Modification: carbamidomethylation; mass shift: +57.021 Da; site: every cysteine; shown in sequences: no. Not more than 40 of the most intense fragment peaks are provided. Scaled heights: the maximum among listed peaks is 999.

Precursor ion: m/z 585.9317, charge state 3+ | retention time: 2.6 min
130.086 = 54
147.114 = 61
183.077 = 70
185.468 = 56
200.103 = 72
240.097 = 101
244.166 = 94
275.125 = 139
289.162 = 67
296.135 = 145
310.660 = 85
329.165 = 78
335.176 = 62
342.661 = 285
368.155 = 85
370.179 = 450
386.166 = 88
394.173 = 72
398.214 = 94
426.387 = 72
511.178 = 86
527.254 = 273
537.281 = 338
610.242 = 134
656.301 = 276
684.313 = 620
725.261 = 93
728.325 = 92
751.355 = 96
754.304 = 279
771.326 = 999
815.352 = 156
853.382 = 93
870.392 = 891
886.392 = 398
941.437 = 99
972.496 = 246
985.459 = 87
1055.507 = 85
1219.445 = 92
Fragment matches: 130.086: y1-NH3; 147.114: y1; 296.135: b3; 342.661: b6(2+); 386.166: y6(2+); 398.214: y3; 511.178: internal DEEH; 527.254: y4; 537.281: b5; 656.301: y5; 684.313: b6; 751.355: b7-CH4SO; 754.304: y6-NH3; 771.326: y6; 815.352: b7; 870.392: y7; 886.392: b8; 941.437: y8; 985.459: b9
Assignment: SAHLQM[Oxidation]MAVDEEHNK (firm)
Elemental formula: C71H114N22O26S2
Theoretical neutral mass: 1754.7716 Da
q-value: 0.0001
Protein: Protein translocase subunit SecD (secD, O26074)
Residues: 192-206
Organism: Helicobacter pylori
Observed mass: 1754.773 Da
Order not shown by the fragments: S1-H3, L4-Q5, H13-N14

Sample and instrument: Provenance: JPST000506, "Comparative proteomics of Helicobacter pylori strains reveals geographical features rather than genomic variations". The sample: organism: Helicobacter pylori. Protein digestion was performed with trypsin.